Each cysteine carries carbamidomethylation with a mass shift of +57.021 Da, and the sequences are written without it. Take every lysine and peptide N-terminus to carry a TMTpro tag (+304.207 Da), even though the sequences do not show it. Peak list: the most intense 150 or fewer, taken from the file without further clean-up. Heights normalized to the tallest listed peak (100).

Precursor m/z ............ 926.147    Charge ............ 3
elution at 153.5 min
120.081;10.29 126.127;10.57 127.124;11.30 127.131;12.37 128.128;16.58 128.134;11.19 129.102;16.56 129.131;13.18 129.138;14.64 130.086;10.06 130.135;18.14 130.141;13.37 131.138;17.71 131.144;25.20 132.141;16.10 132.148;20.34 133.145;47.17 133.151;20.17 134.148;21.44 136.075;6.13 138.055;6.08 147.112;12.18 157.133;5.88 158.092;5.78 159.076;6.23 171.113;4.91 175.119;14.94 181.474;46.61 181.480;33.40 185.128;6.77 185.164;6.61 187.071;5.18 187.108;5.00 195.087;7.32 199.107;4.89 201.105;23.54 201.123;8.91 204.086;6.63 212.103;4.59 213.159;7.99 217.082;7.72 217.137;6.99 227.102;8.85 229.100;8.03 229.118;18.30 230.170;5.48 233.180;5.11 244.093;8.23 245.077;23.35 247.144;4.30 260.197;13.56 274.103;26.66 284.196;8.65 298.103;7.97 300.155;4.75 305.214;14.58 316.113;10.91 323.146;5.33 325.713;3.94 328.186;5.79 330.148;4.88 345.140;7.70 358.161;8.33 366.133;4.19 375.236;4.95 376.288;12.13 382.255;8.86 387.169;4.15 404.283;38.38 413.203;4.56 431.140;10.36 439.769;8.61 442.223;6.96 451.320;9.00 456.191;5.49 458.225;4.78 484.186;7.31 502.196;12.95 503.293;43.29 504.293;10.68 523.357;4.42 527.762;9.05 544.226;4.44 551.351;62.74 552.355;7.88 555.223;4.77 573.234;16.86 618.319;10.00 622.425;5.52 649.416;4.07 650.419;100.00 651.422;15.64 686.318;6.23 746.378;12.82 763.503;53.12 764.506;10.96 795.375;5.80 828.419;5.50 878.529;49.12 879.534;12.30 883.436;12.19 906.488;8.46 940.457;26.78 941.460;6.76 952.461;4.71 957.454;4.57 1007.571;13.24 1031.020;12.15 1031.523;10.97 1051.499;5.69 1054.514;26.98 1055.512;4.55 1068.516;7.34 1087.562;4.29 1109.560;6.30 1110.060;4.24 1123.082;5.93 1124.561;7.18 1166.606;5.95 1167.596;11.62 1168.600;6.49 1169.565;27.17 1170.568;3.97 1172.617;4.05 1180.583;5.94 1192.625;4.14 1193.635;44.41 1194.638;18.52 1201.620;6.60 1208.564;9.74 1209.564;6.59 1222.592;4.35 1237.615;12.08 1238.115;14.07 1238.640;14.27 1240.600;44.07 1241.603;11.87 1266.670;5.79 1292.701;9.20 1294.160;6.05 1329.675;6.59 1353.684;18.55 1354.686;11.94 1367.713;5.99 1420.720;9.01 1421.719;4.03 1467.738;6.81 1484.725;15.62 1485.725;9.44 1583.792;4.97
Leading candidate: VFVLDEADVMIATQGHQDQSIR, very strong, 99%
Monoisotopic mass: 2775.4186 Da | Share of listed intensity explained: 66% | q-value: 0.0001 | Stretches of unproven order: A7-D8, S20-I21
Assigned peaks:
- 120.08: Imm-F
- 126.13: tag reporter
- 127.12: tag reporter
- 127.13: tag reporter
- 128.13: tag reporter
- 128.13: tag reporter
- 129.13: tag reporter
- 129.14: tag reporter
- 130.14: tag reporter
- 130.14: tag reporter
- 131.14: tag reporter
- 131.14: tag reporter
- 132.14: tag reporter
- 132.15: tag reporter
- 133.15: tag reporter
- 133.15: tag reporter
- 134.15: tag reporter
- 157.13: int. IA-CO
- 158.09: y1-NH3
- 159.08: int. AD-CO
- 175.12: y1
- 185.13: int. IA
- 185.16: int. VL-CO
- 187.07: int. AD
- 195.09: int. GH
- 201.12: int. SI
- 213.16: int. VL
- 217.08: int. DE-CO
- 229.12: int. LD
- 244.09: int. QD
- 245.08: int. DE
- 247.14: int. FV
- 298.10: int. DEA-H2O
- 305.21: whole tag
- 316.11: int. DEA
- 323.15: int. QGH
- 328.19: int. VLD
- 358.16: int. LDE
- 375.24: y3
- 376.29: a1
- 404.28: b1
- 431.14: int. DEAD
- 442.22: y7²⁺
- 503.29: y4
- 504.29: y4 M+1
- 523.36: a2
- 551.35: b2
- 552.36: b2 M+1
- 618.32: y5
- 622.43: a3
- 650.42: b3
- 651.42: b3 M+1
- 746.38: y6
- 763.50: b4
- 764.51: b4 M+1
- 878.53: b5
- 879.53: b5 M+1
- 883.44: y7
- 940.46: y8
- 941.46: y8 M+1
- 1007.57: b6
- 1051.50: y9-NH3
- 1068.52: y9
- 1169.57: y10
- 1170.57: y10 M+1
- 1193.64: b8
- 1194.64: b8 M+1
- 1222.59: y11-H2O
- 1240.60: y11
- 1241.60: y11 M+1
- 1292.70: b9
- 1353.68: y12
- 1354.69: y12 M+1
- 1484.73: y13
- 1485.73: y13 M+1
- 1583.79: y14

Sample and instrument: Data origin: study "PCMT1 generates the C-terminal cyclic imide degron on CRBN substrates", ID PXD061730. Species in the dataset: Homo sapiens and Mus musculus. Sample details: run type: fraction series; material: hippocampus; tmt channels: wild type and Crbn knockout mice (4 each); fraction: 7. Proteolysis was carried out with trypsin. Spectra were acquired by HCD fragmentation; the instrument was Orbitrap Eclipse.